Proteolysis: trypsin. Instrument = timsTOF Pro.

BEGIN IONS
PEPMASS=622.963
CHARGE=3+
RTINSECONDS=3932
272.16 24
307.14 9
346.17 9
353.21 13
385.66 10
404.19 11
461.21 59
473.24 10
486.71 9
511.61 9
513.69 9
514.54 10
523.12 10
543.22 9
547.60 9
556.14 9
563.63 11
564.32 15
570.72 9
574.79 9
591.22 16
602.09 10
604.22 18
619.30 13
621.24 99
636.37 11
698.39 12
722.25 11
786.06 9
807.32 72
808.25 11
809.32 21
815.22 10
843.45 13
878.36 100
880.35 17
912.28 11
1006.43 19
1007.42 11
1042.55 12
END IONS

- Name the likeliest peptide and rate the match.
  - GLTVIDVYQAWC(cam)GPC(cam)K - 99%

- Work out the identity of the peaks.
    307.14 y2
  404.19 y3
  461.21 y4
  621.24 y5
  807.32 y6
  878.36 y7
  272.16 b3
  698.39 b7
  604.22 y5-NH3
  353.21 b4-H2O
  843.45 b8-H2O
  1042.55 b10-H2O